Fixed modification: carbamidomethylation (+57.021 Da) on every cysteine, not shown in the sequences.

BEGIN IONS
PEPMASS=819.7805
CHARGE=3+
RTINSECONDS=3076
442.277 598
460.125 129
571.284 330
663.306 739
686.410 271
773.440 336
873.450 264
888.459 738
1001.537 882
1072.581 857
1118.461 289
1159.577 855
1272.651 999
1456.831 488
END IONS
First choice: [+27.9949]-RSVYEPLQTGLIAIDSMIPIGR (70%); else RS[+27.9949]VYEPLQTGLIAIDSMIPIGR (15%)
The fragments leave the site open.
Protein: ATP synthase subunit alpha, chloroplastic (atpA, P56757); Organism: Arabidopsis thaliana; Neutral mass: 2456.320 Da
Peaks accounted for (top candidate):
y4	442.277
b10-H2O^2	571.284
b5	663.306
y6	686.410
y7	773.440
b7	873.450
y8	888.459
y9	1001.537
y10	1072.581
b10	1159.577
b11	1272.651
y14	1456.831

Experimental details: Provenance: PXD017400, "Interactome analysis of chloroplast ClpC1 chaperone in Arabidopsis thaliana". Derived from Arabidopsis thaliana. Sample details: material: rosette leaf, StrepTactin affinity eluate. The protease here was trypsin. MS/MS acquired on Q Exactive.